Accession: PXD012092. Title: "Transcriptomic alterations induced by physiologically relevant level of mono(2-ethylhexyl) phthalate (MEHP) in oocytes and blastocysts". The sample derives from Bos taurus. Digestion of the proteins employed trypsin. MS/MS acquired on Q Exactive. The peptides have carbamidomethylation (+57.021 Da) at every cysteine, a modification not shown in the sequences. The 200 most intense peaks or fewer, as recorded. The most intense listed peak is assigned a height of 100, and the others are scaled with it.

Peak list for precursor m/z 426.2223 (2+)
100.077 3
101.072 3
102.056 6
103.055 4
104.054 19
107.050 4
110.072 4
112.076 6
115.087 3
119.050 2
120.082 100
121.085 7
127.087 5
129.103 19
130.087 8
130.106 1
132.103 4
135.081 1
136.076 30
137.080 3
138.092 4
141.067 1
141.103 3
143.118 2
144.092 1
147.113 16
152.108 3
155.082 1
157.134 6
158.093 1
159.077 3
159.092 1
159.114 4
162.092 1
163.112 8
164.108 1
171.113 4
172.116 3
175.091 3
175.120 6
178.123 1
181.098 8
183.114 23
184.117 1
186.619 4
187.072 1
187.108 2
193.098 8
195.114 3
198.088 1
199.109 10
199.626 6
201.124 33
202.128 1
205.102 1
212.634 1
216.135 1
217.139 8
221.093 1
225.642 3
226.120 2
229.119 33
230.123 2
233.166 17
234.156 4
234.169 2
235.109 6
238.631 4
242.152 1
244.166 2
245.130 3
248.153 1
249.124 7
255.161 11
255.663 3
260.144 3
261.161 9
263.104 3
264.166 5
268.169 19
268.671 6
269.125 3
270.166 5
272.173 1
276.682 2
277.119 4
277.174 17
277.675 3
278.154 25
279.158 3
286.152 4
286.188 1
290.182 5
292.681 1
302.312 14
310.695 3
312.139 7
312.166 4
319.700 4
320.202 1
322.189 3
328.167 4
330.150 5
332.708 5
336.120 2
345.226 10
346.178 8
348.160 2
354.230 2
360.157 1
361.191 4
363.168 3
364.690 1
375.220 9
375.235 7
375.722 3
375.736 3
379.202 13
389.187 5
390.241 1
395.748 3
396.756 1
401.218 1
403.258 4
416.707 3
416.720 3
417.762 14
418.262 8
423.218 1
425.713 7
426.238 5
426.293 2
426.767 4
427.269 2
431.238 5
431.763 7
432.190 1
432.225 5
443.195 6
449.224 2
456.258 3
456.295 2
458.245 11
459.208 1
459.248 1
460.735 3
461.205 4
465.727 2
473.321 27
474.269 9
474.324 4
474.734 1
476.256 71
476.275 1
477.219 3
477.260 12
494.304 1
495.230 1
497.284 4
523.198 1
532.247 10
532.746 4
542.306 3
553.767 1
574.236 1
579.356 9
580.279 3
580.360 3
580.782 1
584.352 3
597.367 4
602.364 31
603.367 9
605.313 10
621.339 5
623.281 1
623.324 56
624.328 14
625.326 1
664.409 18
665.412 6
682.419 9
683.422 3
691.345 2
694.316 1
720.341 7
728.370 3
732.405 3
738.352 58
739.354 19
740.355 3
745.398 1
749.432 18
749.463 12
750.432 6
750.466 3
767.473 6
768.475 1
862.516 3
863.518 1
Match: LDFPTMK, probability 0.99
Monoisotopic mass: 850.4259 Da
Precursor error: +4.9 ppm
Matched intensity: 46%
Bond coverage: 6 of 6
Neutral mass: 850.430 Da
Order taken from the database: none
Assignments: 104.054 is imm M, 120.082 is imm F, 121.085 is imm F isotope, 129.103 is y1-H2O, 130.087 is y1-NH3, 130.106 is y1-H2O isotope, 147.113 is y1, 171.113 is internal PT-CO, 181.098 is internal PT-H2O, 199.109 is internal PT, 201.124 is a2, 202.128 is a2 isotope, 229.119 is b2, 230.123 is b2 isotope, 235.109 is internal DF-CO, 238.631 is y4^2, 245.130 is internal FP, 260.144 is y2-H2O, 263.104 is internal DF, 278.154 is y2, 279.158 is y2 isotope, 312.139 is internal PTM-H2O, 312.166 is y5^2, 328.167 is internal FPT-H2O, 330.150 is internal PTM, 346.178 is internal FPT, 360.157 is internal DFP, 361.191 is y3-H2O, 379.202 is y3, 458.245 is y4-H2O, 459.248 is y4-H2O isotope, 461.205 is internal DFPT, 476.256 is y4, 477.219 is internal FPTM, 477.260 is y4 isotope, 605.313 is y5-H2O, 623.324 is y5, 624.328 is y5 isotope, 625.326 is y5 2nd isotope, 720.341 is y6-H2O, 738.352 is y6, 739.354 is y6 isotope, 740.355 is y6 2nd isotope